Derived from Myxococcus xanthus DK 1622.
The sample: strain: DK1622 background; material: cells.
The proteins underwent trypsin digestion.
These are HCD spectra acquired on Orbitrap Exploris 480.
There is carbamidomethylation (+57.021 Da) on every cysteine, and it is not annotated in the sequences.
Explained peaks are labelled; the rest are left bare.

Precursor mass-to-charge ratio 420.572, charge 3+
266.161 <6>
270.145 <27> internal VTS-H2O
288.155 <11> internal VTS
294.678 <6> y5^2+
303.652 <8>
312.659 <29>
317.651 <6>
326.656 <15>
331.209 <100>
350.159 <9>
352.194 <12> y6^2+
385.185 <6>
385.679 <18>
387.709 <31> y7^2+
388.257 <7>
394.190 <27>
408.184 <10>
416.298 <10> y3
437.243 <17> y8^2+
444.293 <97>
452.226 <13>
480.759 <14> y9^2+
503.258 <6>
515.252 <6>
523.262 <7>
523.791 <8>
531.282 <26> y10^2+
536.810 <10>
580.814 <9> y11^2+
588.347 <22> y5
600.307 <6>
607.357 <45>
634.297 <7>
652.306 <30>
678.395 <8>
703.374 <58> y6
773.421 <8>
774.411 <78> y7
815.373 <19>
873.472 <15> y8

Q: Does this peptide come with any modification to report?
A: Yes, it is modified: deamidation on N7.

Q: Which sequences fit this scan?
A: VVTSVAN(deam)GDLKR
Match probability: 90%

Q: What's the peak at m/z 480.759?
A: The annotation at m/z 480.759 is y9^2+, which stands for the last 9 residues (SVANGDLKR), charge 2+.

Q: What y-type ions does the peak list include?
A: y3, y5, y6, y7, y8, y9, y10 and y11.

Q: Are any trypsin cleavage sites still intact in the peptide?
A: Yes: after K11 (1 in all).

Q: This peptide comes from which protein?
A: histidine kinase (MXAN_0712, Q1DEE3), residues 870 to 881.